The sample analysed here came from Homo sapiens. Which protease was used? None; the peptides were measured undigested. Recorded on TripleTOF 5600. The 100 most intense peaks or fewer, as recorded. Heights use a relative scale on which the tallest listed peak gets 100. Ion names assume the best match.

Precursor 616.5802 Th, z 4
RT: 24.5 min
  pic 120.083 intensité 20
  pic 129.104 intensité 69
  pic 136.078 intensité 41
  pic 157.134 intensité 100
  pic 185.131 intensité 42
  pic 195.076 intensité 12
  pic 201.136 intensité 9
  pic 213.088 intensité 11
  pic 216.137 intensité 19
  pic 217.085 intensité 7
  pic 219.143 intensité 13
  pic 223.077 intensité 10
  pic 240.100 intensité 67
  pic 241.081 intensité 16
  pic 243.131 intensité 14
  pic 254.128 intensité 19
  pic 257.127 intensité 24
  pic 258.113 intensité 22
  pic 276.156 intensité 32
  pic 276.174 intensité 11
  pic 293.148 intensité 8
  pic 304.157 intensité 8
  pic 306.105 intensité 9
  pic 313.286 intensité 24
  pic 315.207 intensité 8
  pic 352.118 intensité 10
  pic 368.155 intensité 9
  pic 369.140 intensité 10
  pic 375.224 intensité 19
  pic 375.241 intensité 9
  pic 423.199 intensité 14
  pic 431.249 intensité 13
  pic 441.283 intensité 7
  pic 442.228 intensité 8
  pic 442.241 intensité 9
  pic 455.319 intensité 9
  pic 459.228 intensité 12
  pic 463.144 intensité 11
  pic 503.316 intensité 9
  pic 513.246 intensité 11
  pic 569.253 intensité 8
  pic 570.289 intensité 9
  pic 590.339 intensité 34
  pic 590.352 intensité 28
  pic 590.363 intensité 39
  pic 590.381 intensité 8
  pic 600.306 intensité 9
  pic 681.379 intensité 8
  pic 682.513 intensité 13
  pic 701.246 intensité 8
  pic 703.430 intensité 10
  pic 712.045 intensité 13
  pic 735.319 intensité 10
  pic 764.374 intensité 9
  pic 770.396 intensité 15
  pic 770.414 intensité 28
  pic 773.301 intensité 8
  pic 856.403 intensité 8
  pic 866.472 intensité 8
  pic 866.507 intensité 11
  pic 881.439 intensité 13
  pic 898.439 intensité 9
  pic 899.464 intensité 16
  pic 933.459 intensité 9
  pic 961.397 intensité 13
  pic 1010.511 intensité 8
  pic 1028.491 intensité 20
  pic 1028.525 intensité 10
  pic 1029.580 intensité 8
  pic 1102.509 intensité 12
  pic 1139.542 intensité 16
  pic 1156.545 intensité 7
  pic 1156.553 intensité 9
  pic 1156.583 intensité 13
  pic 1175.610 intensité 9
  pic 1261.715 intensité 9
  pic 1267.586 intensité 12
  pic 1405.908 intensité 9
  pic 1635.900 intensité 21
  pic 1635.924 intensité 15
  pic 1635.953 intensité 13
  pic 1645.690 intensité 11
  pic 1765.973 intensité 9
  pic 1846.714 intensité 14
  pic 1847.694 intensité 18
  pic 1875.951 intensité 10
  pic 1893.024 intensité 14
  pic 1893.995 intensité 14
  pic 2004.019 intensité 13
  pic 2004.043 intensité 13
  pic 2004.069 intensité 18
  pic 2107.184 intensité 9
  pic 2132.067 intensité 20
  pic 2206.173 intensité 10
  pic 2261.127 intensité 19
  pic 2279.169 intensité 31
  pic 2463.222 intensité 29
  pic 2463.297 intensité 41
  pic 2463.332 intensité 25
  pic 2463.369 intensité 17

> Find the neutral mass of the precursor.
2462.292 Da [(m/z − 1.00728) × 4].

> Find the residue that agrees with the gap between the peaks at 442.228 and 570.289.
The step is 128.061; glutamine (Q) has residue mass 128.059 and matches it.

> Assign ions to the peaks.
157.13 [a(2)], 185.13 [b(2)], 136.08 [imm(Y)], 276.16 [y(2)], 2279.17 [y(19)], 590.35 [y(5)], 1635.90 [y(14)], 2132.07 [y(18)-H2O], 375.22 [y(3)], 2261.13 [y(19)-H2O], 1894.00 [y(16)], 2004.04 [y(17)-H2O], 866.51 [y(7)], 1875.95 [y(16)-H2O], 703.43 [y(6)], 570.29 [b(5)], 503.32 [y(4)], 442.23 [b(4)]

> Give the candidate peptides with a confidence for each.
ALEQQEEGINRLTDYISKVKE
P(correct): 0.99